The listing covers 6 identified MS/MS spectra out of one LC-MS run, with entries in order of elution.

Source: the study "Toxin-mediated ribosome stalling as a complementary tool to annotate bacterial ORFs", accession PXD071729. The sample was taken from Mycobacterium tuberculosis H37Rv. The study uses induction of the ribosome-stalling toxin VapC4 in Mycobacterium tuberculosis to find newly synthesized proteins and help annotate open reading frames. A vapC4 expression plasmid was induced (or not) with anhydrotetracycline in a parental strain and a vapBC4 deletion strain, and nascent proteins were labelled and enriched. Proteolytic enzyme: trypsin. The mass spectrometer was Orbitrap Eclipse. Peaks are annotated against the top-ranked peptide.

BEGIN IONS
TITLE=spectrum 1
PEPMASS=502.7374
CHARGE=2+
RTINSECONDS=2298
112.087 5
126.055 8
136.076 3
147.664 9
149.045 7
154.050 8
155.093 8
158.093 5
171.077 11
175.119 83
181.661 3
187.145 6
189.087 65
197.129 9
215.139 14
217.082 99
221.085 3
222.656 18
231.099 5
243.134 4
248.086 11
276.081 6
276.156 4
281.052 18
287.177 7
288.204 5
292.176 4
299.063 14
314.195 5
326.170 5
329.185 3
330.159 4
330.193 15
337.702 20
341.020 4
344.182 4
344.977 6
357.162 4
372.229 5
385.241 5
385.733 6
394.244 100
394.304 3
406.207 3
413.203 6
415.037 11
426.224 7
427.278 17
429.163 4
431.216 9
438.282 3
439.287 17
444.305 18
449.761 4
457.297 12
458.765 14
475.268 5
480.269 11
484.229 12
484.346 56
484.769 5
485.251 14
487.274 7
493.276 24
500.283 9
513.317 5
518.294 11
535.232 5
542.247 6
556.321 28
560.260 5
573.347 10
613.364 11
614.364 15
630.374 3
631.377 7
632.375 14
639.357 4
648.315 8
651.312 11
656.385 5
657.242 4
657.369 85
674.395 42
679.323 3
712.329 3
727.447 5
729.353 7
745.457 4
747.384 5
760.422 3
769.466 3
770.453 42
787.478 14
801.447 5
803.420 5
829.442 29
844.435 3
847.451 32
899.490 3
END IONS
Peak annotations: y1 +R = 175.119, y4 +EAC(cam) = 535.232, y5 +I = 648.315, y6 +V = 747.384, y7 +P = 844.435, b3 +C(cam)PV = 357.162, y1-NH3 = 158.093, Imm-R-NH3 = 112.087
Putative IDs: {"C(cam)PVIEAC(cam)R": "good"}
Formula: C40H69N13O13S2
Share of listed intensity explained: 9%
Cleavages seen: 5 of 7
Protein match: Redox- and pH-responsive transcriptional regulator WhiB3 (whiB3, P9WF41)
Organism: Mycobacterium tuberculosis
Observed mass: 1003.460 Da
Probable second peptide in the scan: SEITELRR [z=2] - b2 = 217.082, b4 = 431.216, y3 = 444.305, b5 = 560.260, y4 = 573.347, y5 = 674.395, y6 = 787.478, b7 = 829.442

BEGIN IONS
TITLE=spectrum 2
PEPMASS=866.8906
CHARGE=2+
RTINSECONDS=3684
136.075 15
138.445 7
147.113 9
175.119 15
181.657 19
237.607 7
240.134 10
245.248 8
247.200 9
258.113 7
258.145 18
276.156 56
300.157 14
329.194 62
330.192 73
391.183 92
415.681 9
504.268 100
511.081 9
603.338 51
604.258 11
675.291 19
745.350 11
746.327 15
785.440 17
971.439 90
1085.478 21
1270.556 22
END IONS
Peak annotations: y1 +R = 175.119, y3 +GP = 329.194, y5 +C(cam)D = 604.258, y6 +A = 675.291, y7 +A = 746.327, y9 +PQ = 971.439, y10 +N = 1085.478, y12 +GQ = 1270.556, b3 +IAD = 300.157, Imm-Y = 136.075
Putative IDs: {"IADYGQNPQAAC(cam)DGPR": "firm"}
Formula: C71H109N23O26S
Share of listed intensity explained: 36%
Cleavages seen: 9 of 15
Protein match: Glutathione hydrolase proenzyme (ggtA, I6X9S5)
Organism: Mycobacterium tuberculosis
Observed mass: 1731.767 Da

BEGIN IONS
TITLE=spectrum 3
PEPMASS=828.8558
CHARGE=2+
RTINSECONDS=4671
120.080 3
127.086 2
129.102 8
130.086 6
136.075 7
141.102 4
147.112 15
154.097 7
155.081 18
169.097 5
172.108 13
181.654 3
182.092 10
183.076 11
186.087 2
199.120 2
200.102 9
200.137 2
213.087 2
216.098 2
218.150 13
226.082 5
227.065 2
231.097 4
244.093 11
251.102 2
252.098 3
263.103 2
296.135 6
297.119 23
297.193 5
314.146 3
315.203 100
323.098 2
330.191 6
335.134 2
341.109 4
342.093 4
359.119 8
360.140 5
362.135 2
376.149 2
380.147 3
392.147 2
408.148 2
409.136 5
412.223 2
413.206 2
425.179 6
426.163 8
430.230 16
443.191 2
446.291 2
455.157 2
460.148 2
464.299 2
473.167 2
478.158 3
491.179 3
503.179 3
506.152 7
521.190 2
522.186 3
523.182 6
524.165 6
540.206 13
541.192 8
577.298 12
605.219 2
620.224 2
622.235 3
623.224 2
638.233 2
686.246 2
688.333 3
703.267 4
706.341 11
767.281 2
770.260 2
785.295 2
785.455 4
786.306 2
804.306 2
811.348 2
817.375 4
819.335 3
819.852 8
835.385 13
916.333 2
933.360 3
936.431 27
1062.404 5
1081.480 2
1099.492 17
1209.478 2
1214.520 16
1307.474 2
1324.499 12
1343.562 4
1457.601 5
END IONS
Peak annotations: y1 +K = 147.112, y2 +A = 218.150, y3 +P = 315.203, y4 +D = 430.230, y5 +F = 577.298, y6 +E = 706.341, y7 +E = 835.385, y8 +T = 936.431, y9 +Y = 1099.492, y10 +D = 1214.520, y11 +E = 1343.562, y12 +N = 1457.601, b2 +QA = 200.102, b3 +N = 314.146, b4 +E = 443.191, y1-H2O = 129.102, y1-NH3 = 130.086, y3-H2O = 297.193, y4-H2O = 412.223, y4-NH3 = 413.206, y6-H2O = 688.333, y7-H2O = 817.375, y9-H2O = 1081.480, b2-H2O = 182.092, b2-NH3 = 183.076, b3-H2O = 296.135, b3-NH3 = 297.119, b4-H2O = 425.179, b4-NH3 = 426.163, b5-H2O = 540.206, b5-NH3 = 541.192, b6-H2O = 703.267, b8-H2O = 933.360, b9-H2O = 1062.404, b10-H2O = 1209.478, b11-H2O = 1324.499, a2 = 172.108, p-H2O 2+ = 819.852, internal PA-CO = 141.102, internal PA = 169.097, internal AN = 186.087, internal DP = 213.087, internal NE-CO = 216.098, internal NE-H2O = 226.082, internal TE = 231.097, internal NE = 244.093, internal FD = 263.103, internal NED-H2O = 341.109, internal NED = 359.119, internal TEE = 360.140, internal DYT-H2O = 362.135, internal DYT = 380.147, internal EFD = 392.147, internal EEFD = 521.190, internal NEDY = 522.186, Imm-F = 120.080, Imm-Y = 136.075
Putative IDs: {"QANEDYTEEFDPAK": "firm"}
Formula: C71H101N17O29
Share of listed intensity explained: 79%
Cleavages seen: 12 of 13
Protein match: Small ribosomal subunit protein bS1 (rpsA, P9WH43)
Organism: Mycobacterium tuberculosis
Observed mass: 1655.697 Da

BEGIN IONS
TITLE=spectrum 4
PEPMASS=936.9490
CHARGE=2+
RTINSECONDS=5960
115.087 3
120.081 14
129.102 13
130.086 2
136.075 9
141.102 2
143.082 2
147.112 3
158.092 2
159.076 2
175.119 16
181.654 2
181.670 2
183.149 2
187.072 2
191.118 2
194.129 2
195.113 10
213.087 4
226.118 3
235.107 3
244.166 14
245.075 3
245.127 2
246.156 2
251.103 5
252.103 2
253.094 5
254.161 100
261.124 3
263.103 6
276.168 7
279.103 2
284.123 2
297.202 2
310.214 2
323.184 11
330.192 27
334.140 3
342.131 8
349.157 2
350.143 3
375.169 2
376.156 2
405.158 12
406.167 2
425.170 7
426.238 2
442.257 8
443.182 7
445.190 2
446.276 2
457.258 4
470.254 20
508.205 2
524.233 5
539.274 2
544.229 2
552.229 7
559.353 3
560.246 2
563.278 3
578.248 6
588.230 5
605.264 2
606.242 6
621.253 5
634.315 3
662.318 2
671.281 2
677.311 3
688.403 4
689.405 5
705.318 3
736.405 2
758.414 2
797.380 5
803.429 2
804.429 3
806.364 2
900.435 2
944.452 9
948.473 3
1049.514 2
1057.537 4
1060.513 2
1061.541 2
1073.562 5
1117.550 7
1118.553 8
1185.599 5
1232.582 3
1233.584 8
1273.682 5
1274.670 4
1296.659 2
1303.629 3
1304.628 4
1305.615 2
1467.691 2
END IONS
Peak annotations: y1 +R = 175.119, y2 +T = 276.168, y5 +TGE = 563.278, y6 +A = 634.315, y7 +Y = 797.380, y8 +F = 944.452, y9 +I = 1057.537, y10 +Q = 1185.599, b3 +MKD = 375.169, b5 +GQ = 560.246, y1-NH3 = 158.092, b6-NH3 = 671.281, Imm-F = 120.081, Imm-Y = 136.075
Putative IDs: {"MKDGQQQIFYATGETR": "firm"}
Formula: C80H125N23O27S
Share of listed intensity explained: 15%
Cleavages seen: 10 of 15
Protein match: Chaperone protein HtpG (htpG, P9WMJ7)
Organism: Mycobacterium tuberculosis
Observed mass: 1871.883 Da
Probable second peptide in the scan: AAFDYADGGAEDELSIAR [z=2] - b2 = 143.082, y2 = 246.156, y4 = 446.276, y5 = 559.353, y6 = 688.403, y7 = 803.429, y11 = 1117.550, y12 = 1232.582

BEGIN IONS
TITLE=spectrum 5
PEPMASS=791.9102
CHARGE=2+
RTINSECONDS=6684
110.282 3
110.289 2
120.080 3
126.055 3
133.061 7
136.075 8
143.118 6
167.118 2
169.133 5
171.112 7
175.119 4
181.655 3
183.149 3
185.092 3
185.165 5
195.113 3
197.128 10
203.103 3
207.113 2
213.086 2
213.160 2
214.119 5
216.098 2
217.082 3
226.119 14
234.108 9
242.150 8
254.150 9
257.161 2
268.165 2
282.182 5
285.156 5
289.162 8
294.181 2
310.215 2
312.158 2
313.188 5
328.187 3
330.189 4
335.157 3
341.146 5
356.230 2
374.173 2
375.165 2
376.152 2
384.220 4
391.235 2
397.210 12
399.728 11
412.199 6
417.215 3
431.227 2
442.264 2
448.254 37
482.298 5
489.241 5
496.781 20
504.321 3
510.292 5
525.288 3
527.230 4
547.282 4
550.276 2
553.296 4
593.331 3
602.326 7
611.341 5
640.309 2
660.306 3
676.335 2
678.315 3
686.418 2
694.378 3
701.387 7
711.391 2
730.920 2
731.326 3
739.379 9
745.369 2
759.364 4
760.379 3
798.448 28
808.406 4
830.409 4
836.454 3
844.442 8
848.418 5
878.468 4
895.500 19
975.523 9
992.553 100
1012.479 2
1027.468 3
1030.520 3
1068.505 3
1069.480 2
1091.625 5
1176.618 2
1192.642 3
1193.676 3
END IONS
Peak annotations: y1 +N = 133.061, y2 +T = 234.108, y3 +T = 335.157, y8 = 844.442, y9 +W = 1030.520, b2 +LV = 213.160, b3 +D = 328.187, b5 +PQ = 553.296, b6 +W = 739.379, y2-H2O = 216.098, y2-NH3 = 217.082, a2 = 185.165
Putative IDs: {"LVDPQWPLADLTTN": "good"}
Formula: C72H111N17O23
Share of listed intensity explained: 10%
Cleavages seen: 7 of 13
Protein match: Probable reductase (Rv1869c, P95146)
Organism: Mycobacterium tuberculosis
Observed mass: 1581.806 Da
Probable second peptide in the scan: VAAAAYETAYGLTVPPPVIAENR [z=3] - b2 = 171.112, y1 = 175.119, b3 = 242.150, y2 = 289.162, b4 = 313.188, y4 = 489.241, y5 = 602.326, b7 = 676.335, y7 = 798.448, b9 = 848.418, y8 = 895.500, y9 = 992.553, b11 = 1068.505, y10 = 1091.625

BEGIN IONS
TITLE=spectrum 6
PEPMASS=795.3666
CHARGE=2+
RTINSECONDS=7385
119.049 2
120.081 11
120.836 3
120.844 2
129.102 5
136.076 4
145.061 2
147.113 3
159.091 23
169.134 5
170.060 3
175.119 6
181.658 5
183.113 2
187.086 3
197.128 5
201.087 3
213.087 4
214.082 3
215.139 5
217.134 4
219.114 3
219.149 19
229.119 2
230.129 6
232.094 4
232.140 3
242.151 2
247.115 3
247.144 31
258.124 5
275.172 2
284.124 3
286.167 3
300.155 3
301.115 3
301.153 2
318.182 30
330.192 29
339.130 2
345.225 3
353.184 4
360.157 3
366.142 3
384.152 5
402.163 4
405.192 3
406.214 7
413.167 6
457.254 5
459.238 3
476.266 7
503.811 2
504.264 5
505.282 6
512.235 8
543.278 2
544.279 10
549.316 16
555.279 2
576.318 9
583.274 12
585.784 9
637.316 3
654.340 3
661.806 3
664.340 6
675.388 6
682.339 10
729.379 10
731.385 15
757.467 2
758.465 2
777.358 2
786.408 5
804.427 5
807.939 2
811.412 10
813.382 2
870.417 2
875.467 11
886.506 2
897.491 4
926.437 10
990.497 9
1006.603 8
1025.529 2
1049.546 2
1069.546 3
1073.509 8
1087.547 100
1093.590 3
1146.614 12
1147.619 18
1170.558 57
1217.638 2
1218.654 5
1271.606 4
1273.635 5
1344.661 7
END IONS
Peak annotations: y1 +R = 175.119, y2 +G = 232.140, y3 +L = 345.225, y5 +GF = 549.316, y6 +D = 664.340, y7 +F = 811.412, y7 2+ = 406.214, y8 +D = 926.437, y9 +F = 1073.509, y10 +P = 1170.558, y10 2+ = 585.784, y11 +T = 1271.606, b2 +SG = 145.061, b3 +S = 232.094, b3-H2O = 214.082, b4-H2O = 301.115, b5-H2O = 402.163, internal PFD = 360.157, Imm-F = 120.081
Putative IDs: {"SGSSTPFDFDGFLGR": "firm"}
Formula: C71H100N18O24
Share of listed intensity explained: 22%
Cleavages seen: 12 of 14
Protein match: Antitoxin ParD1 (parD1, P9WIJ7)
Organism: Mycobacterium tuberculosis
Observed mass: 1588.719 Da
Probable second peptide in the scan: VFAWPDAEVAVMGAK [z=2] - y1 = 147.113, b2 = 247.144, y3 = 275.172, b3 = 318.182, b4 = 504.264, y5 = 505.282, y6 = 576.318, y7 = 675.388, y8 = 804.427, y9 = 875.467, y10 = 990.497, y11 = 1087.547, y12 = 1273.635, y13 = 1344.661